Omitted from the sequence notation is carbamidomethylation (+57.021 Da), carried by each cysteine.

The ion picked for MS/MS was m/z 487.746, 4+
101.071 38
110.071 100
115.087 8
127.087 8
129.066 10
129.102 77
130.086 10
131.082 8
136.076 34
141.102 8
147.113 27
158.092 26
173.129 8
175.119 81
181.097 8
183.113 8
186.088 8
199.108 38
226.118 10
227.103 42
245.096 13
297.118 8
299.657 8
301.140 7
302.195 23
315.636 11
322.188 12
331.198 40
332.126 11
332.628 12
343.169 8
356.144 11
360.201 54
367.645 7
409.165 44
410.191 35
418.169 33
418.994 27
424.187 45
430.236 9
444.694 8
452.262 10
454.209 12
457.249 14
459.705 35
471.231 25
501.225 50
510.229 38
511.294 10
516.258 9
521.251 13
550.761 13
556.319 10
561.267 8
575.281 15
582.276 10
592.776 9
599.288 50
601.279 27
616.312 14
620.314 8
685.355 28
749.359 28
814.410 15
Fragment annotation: 101.071 is immonium Q | 110.071 is immonium H | 158.092 is y1-NH3 | 175.119 is y1 | 186.088 is QG internal | 322.188 is b3 | 343.169 is y3-NH3 | 360.201 is y3 | 424.187 is b8^2 | 459.705 is b9^2 | 471.231 is y4-NH3 | 501.225 is b10-H2O^2 | 510.229 is b10^2 | 550.761 is b11-H2O^2 | 599.288 is y5-NH3 | 601.279 is b12-H2O^2 | 616.312 is y5 | 814.410 is b16-H2O^2
Proposed peptide: LAHDESGHATVTLQQGQR - very likely
Mods: none
Formula: C80H130N28O29
Explained intensity: 44%
Cleavages seen: 7 of 17
Protein match: Pyruvate kinase (PTTT1_LOCUS31944, A0A8J9SCH0)
Order not shown by the fragments: L1-H3, D4-H8, V11-L13, G16-Q17

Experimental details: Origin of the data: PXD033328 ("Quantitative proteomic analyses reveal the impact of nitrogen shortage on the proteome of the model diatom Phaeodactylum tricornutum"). This one is from Phaeodactylum tricornutum. Sample conditions: strain: Pt1 CCMP2561; material: cells; time: 7 days. Enzyme: trypsin. Fragmentation was carried out by HCD, with Q Exactive HF as the instrument.